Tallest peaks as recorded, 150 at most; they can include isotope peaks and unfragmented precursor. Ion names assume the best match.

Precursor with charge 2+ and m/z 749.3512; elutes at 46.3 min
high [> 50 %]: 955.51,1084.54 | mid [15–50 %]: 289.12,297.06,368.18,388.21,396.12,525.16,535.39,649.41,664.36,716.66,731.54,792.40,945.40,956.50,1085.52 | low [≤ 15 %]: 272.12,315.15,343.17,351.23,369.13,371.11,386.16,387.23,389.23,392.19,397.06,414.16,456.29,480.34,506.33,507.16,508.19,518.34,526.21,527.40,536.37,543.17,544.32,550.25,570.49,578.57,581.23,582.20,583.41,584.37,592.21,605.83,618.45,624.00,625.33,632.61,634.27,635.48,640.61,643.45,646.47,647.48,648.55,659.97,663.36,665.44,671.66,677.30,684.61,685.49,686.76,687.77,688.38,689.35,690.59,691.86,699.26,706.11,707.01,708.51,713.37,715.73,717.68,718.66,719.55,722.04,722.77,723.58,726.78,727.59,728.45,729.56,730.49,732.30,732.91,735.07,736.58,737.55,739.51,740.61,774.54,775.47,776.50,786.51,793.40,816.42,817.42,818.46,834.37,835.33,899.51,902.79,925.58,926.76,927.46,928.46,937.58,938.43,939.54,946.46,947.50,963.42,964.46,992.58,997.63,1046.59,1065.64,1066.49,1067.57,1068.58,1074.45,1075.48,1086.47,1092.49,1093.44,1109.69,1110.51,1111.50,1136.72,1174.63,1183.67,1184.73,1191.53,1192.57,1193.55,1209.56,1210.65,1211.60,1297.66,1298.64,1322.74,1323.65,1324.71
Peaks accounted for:
* 289.12 = y2+
* 388.21 = y3+
* 535.39 = y4+
* 664.36 = y5+
* 792.40 = y6+
* 955.51 = y7+
* 1084.54 = y8+
* 1183.67 = y9+
* 1297.66 = y10+
* 649.41 = y10++
* 315.15 = b3+
* 414.16 = b4+
* 543.17 = b5+
* 834.37 = b7+
* 963.42 = b8+
* 1110.51 = b9+
* 1209.56 = b10+
* 1323.65 = b11+
* 272.12 = y2-NH3+
* 938.43 = y7-NH3+
* 1066.49 = y8-H2O+
* 1067.57 = y8-NH3+
* 297.06 = b3-H2O+
* 396.12 = b4-H2O+
* 525.16 = b5-H2O+
* 688.38 = b6-H2O+
* 816.42 = b7-H2O+
* 817.42 = b7-NH3+
* 945.40 = b8-H2O+
* 1092.49 = b9-H2O+
* 1191.53 = b10-H2O+
* 386.16 = a4+
* 740.61 = prec-H2O++
* 389.23 = y3+ isotope
* 397.06 = b4-H2O+ isotope
* 536.37 = y4+ isotope
* 544.32 = b5+ isotope
* 665.44 = y5+ isotope
* 793.40 = y6+ isotope
* 818.46 = b7-NH3+ isotope
* 835.33 = b7+ isotope
* 939.54 = y7-NH3+ isotope
* 946.46 = b8-H2O+ isotope
* 956.50 = y7+ isotope
* 964.46 = b8+ isotope
* 1068.58 = y8-NH3+ isotope
* 1085.52 = y8+ isotope
* 1111.50 = b9+ isotope
* 1184.73 = y9+ isotope
* 1210.65 = b10+ isotope
* 1298.64 = y10+ isotope
* 1324.71 = b11+ isotope
Top candidate: EANVEYQEFVNR (very high, 99%)
Modifications: none
Elemental formula: C65H96N18O23
Calculated mass: 1496.6896 Da
Intensity explained: 71%
Backbone bonds with an ion: 10 of 11
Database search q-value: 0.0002
From protein: M18 family aminopeptidase (CD630_03290, Q18D72)
Location: 365-376
Taxon: Clostridioides difficile
Measured neutral mass: 1496.688 Da
Order taken from the database: E1-A2

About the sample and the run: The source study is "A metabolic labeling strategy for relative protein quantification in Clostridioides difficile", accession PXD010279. The sample comes from Clostridioides difficile 630. The sample: strain: 630Δerm; material: cells; extract: cytosolic protein fraction; medium: brain heart infusion (BHI) complex medium; time: late exponential phase; internal standard: 15N-labelled cells grown on 15N-CDCM. enzyme=trypsin. MS/MS on LTQ Orbitrap Velos, fragmentation by CID. Fragment m/z values are accurate only to about 0.5.